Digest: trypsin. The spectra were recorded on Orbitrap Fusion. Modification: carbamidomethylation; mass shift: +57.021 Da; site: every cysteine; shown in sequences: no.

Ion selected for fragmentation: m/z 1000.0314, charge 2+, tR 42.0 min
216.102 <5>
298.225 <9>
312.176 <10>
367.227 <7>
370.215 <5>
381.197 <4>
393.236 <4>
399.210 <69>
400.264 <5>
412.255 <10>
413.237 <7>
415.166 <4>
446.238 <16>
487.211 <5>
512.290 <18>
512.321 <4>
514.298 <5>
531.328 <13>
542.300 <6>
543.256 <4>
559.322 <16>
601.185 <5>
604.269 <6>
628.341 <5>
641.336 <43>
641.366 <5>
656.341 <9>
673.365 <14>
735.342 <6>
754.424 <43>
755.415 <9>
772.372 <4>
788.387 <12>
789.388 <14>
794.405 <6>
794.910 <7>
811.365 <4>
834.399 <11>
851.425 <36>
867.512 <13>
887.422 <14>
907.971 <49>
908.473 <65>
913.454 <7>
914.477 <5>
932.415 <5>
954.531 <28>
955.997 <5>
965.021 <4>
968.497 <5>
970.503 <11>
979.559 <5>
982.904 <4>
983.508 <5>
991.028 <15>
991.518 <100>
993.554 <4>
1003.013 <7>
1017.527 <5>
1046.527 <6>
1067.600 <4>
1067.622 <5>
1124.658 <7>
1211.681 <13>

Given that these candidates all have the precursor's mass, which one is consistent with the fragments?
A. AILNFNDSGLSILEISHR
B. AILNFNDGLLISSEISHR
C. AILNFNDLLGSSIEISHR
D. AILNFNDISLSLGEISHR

Answer: A
Matched b and y fragment ions: 17 for A, 12 for B, 13 for C and 12 for D.

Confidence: very strong
Interpreted peaks: 312.18 y2, 399.21 y3, 512.29 y4, 641.34 y5, 754.42 y6, 867.51 y7, 954.53 y8, 1067.62 y9, 1124.66 y10, 1211.68 y11, 794.41 y14 2+, 851.43 y15 2+, 907.97 y16 2+, 412.26 b4, 559.32 b5, 673.37 b6, 788.39 b7, 381.20 y3-H2O, 956.00 y17-NH3 2+, 542.30 b5-NH3, 656.34 b6-NH3, 531.33 a5, 991.03 precursor-H2O 2+, 991.52 precursor-NH3 2+, 794.91 y14 2+ iso1, 908.47 y16 2+ iso1